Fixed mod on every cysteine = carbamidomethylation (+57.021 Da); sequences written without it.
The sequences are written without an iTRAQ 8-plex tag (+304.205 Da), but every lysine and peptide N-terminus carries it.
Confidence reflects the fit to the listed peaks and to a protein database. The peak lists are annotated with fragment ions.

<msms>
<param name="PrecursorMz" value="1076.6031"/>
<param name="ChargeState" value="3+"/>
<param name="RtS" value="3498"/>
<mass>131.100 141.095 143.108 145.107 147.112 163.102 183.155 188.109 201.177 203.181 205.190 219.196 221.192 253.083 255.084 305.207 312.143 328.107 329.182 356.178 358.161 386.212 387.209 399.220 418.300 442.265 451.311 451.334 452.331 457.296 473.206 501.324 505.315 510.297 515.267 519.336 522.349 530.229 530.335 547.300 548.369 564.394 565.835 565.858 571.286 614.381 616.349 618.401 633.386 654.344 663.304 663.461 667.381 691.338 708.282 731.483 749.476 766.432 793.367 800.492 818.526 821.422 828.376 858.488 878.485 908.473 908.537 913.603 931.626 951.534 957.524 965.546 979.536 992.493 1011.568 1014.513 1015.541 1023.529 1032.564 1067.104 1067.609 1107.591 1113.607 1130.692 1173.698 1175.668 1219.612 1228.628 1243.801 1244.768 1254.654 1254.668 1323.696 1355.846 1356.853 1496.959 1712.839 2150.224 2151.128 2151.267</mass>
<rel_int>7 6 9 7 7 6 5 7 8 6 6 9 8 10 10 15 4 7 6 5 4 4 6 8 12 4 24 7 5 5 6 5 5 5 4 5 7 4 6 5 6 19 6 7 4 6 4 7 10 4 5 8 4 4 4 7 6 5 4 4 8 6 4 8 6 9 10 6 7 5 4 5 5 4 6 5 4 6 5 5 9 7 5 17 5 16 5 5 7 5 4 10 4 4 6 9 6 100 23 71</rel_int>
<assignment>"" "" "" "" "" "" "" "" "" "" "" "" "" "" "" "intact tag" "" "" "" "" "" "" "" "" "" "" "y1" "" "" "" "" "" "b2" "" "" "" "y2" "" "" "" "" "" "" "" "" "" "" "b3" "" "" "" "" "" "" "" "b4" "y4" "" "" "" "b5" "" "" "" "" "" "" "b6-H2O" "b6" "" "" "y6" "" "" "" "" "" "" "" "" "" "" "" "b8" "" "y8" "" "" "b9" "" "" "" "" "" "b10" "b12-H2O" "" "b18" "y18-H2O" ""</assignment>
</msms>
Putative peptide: TVLLSIQALLSAPNPDDPLSENIAK
P(correct): 99%
Modified residues: only the fixed ones | Molecular formula: C130[13C]14H243N35[15N]2O45 | Precursor error: -12.4 ppm | Matched intensity: 33% | Bond coverage: 14 of 24 | Order taken from the database: T1-V2, Q7-A8, S11-D17, S20-E21, N22-I23

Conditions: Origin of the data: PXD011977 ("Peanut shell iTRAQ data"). The analysed material came from Arachis hypogaea. The proteins underwent trypsin digestion. MS/MS acquired on TripleTOF 5600.